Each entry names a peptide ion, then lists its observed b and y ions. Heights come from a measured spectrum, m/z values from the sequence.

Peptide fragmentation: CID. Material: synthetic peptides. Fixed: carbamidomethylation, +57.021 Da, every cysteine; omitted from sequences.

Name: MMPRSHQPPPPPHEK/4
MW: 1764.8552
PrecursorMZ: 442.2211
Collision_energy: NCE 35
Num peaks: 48
147.113 4 y1
203.111 1 y5^3
207.111 1 y3^2
255.637 6 y4^2
263.088 64 b2
276.155 10 y2
290.135 8 b7^3
300.164 38 y8^3
302.141 3 b5^2
304.164 88 y5^2
322.486 37 b8^3
342.850 6 y9^3
352.690 90 y6^2
354.837 122 b9^3
360.141 3 b3
370.670 28 b6^2
387.188 44 b10^3
388.537 3 y10^3
401.216 106 y7^2
413.214 41 y3
419.539 12 b11^3
434.699 295 b7^2
449.743 126 y8^2
451.890 6 b12^3
469.581 5 y12^3
483.226 81 b8^2
497.576 22 b13^3
501.932 999 y13^3
510.267 219 y4
513.772 3 y9^2
516.242 5 b4
531.752 249 b9^2
540.591 41 b14^3
545.612 104 y14^3
580.279 66 b10^2
582.301 7 y10^2
603.274 1 b5
607.320 142 y5
625.817 2 y11^2
628.805 1 b11^2
677.331 2 b12^2
704.373 51 y6
740.333 33 b6
745.861 1 b13^2
752.394 3 y13^2
801.425 21 y7
868.392 9 b7
898.478 21 y8

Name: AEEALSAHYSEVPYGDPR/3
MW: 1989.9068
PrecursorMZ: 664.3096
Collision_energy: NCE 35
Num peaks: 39
194.103 1 y3^2
201.087 4 b2
222.614 1 y4^2
272.172 147 y2
330.130 3 b3
352.672 481 y6^2
387.199 6 y3
401.167 7 b4
402.206 41 y7^2
405.193 11 b8^2
444.220 36 y4
486.725 5 b9^2
510.243 5 y9^2
514.251 17 b5
591.775 5 y10^2
594.762 175 b11^2
601.283 9 b6
607.283 89 y5
644.296 999 b12^2
692.823 53 b13^2
695.823 10 y12^2
704.336 737 y6
739.339 13 y13^2
774.354 41 b14^2
795.881 12 y14^2
803.405 30 y7
809.379 4 b8
831.400 22 y15^2
895.921 53 y16^2
908.905 10 b17^2
932.447 7 y8
960.442 7 y17^2
972.442 4 b9
1019.479 3 y9
1059.474 3 b10
1182.543 8 y10
1188.517 120 b11
1287.585 252 b12
1319.601 1 y11

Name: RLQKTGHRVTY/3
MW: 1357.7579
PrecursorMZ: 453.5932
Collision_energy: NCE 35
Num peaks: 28
182.081 154 y1
199.629 6 b3^2
263.677 12 b4^2
270.192 89 b2
283.129 578 y2
314.200 145 b5^2
338.182 327 y5^2
342.711 43 b6^2
366.693 188 y6^2
382.197 36 y3
398.251 210 b3
411.241 157 b7^2
417.217 576 y7^2
481.264 58 y8^2
489.291 174 b8^2
526.346 999 b4
538.298 274 y4
538.825 274 b9^2
545.294 14 y9^2
589.349 213 b10^2
601.836 75 y10^2
627.394 39 b5
675.357 128 y5
684.415 49 b6
732.379 354 y6
821.474 4 b7
833.426 104 y7
961.521 3 y8